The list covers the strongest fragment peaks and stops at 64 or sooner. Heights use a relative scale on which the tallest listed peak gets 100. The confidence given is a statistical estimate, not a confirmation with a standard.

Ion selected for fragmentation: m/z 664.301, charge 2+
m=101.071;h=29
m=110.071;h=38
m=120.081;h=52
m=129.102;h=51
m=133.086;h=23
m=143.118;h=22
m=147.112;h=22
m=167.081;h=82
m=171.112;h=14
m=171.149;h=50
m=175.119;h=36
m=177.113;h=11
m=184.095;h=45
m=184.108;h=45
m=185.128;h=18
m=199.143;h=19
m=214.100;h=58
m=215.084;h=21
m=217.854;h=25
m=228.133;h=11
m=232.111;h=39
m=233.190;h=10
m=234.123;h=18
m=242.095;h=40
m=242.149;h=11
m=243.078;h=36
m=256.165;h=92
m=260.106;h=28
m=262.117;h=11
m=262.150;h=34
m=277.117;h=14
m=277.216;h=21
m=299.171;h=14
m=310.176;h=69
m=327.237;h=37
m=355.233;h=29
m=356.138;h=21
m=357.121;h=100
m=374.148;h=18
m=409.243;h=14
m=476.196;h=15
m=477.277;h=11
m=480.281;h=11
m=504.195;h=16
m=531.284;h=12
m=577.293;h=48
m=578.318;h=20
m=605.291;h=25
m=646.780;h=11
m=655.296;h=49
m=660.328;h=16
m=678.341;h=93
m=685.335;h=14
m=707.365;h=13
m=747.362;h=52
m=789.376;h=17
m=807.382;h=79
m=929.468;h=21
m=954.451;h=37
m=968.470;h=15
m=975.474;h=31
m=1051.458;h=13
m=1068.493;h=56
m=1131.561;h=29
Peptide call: QMNFETSK[Succinyl]SR
P(correct): 90%
Calculated mass: 1326.5874 Da | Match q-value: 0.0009 | Neutral mass: 1326.587 Da | Termini: one end was not made by the enzyme
Marked peaks: 175.119 is y1 +R | 262.150 is y2 +S | 577.293 is y4 +SK[Succinyl] | 678.341 is y5 +T | 807.382 is y6 +E | 954.451 is y7 +F | 1068.493 is y8 +N | 260.106 is b2 +QM | 374.148 is b3 +N | 660.328 is y5-H2O | 789.376 is y6-H2O | 1051.458 is y8-NH3 | 242.095 is b2-H2O | 243.078 is b2-NH3 | 356.138 is b3-H2O | 357.121 is b3-NH3 | 504.195 is b4-NH3 | 101.071 is a1 | 232.111 is a2 | 655.296 is precursor-H2O++ | 234.123 is NF-CO internal | 262.117 is NF internal | 277.117 is FE internal | 120.081 is immonium F

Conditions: Origin (species): Mus musculus. Conditions of this sample: strain: C57BL/6; material: brain tissue; treatment: sham (saline injection); time: 3 days after surgery; extract: succinyllysine-enriched peptides. The proteins were cleaved with trypsin. Data were collected with HCD fragmentation on Q Exactive HF.